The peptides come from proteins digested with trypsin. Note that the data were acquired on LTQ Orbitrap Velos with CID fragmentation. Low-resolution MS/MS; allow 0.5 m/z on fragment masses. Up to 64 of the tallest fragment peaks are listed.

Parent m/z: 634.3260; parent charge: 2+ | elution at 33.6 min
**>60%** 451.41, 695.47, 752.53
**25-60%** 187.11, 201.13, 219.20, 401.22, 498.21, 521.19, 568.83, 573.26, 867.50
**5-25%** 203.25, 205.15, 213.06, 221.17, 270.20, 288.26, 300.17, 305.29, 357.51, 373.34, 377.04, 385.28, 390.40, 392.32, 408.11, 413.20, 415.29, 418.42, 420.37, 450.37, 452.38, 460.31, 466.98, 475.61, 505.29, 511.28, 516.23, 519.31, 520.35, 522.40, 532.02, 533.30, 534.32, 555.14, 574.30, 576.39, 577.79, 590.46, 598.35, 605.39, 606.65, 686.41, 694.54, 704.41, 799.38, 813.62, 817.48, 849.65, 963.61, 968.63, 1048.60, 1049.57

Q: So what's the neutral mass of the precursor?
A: 1266.637 Da = 2 × (m/z − 1.00728).

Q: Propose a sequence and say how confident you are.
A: {"[Acetyl]-AGETDGPFK[iTRAQ8plex]": "very high, 99%"}

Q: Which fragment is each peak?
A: 300.17 = b3+, 401.22 = b4+, 451.41 = y1+, 452.38 = y1+ isotope, 498.21 = b5-H2O+, 516.23 = b5+, 568.83 = y8-H2O++, 573.26 = b6+, 574.30 = b6+ isotope, 577.79 = y8++, 598.35 = y2+, 695.47 = y3+, 752.53 = y4+, 799.38 = b8-H2O+, 817.48 = b8+, 849.65 = y5-H2O+, 867.50 = y5+, 968.63 = y6+

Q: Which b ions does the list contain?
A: b3, b4, b5, b6 and b8.